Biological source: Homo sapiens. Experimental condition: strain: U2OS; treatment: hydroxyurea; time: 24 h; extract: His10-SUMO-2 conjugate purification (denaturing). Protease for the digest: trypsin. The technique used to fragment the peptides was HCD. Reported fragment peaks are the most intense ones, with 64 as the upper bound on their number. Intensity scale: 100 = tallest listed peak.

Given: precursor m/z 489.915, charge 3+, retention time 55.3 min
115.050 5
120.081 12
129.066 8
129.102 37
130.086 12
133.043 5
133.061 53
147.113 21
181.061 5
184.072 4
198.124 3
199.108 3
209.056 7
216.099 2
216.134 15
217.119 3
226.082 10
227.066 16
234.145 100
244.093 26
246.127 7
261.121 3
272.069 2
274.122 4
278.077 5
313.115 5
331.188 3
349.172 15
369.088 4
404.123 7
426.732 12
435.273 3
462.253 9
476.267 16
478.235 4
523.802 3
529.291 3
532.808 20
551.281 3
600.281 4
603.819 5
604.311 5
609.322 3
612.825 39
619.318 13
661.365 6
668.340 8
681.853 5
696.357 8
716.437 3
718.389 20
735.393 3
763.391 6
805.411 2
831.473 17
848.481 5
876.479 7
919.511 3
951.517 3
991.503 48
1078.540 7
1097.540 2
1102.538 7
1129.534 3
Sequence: DQC(+57.02)LVRSFIDSK (prob. 99%)
Formula: C62H102N18O21S | Explained intensity: 62% | Taxon: Homo sapiens | Precursor neutral mass: 1466.723 Da
Annotated peaks:
120.081 imm F
129.102 y1-H2O
130.086 y1-NH3
133.043 imm C(cam)
147.113 y1
216.099 a2
216.134 y2-H2O
217.119 y2-NH3
226.082 b2-H2O
227.066 b2-NH3
234.145 y2
244.093 b2
246.127 int(C(+57.02)L-CO)
274.122 int(C(+57.02)L)
349.172 y3
404.123 b3
426.732 y7++
462.253 y4
476.267 y8++
523.802 y9-H2O++
529.291 int(C(+57.02)LVR)
532.808 y9++
551.281 b9-H2O++
603.819 y10-H2O++
604.311 y10-NH3++
609.322 y5
612.825 y10++
668.340 y11-NH3++
696.357 y6
951.517 y8
1102.538 b9-NH3